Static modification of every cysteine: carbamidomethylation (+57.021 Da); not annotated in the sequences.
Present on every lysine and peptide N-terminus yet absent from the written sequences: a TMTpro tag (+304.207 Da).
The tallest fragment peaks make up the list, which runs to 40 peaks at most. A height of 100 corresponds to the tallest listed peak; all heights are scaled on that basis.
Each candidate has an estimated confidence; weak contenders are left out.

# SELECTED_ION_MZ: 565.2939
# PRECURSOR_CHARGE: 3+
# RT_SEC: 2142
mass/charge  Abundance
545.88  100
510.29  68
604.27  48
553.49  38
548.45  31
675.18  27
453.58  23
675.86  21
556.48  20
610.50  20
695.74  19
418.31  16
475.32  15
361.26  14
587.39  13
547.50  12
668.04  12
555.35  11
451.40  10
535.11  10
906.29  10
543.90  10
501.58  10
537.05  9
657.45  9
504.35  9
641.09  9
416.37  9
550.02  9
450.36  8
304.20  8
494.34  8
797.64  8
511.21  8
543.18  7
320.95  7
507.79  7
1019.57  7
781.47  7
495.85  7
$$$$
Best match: LSEASGGLAENGER (99%)
Modifications: only the fixed ones
Calculated mass: 1692.8603 Da
Intensity explained: 51%
Backbone bonds with an ion: 6 of 13
Neutral mass: 1692.860 Da
Order taken from the database: S2-L8, E13-R14
Peak annotations:
y(2) 304.20
y(3) 361.26
b(1) 418.31
y(4) 475.32
b(8)^2 510.29
b(9)-H2O^2 537.05
b(9)^2 545.88
y(5) 604.27
b(10)^2 610.50
y(6) 675.18
b(12)^2 695.74
b(8) 1019.57

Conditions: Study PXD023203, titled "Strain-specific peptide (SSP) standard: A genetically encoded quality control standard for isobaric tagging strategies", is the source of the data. The sample was taken from Mus musculus. The sample was digested using trypsin. MS2 spectra: CID, acquired on Orbitrap Eclipse. MS2 resolution: low (0.5 m/z tolerance).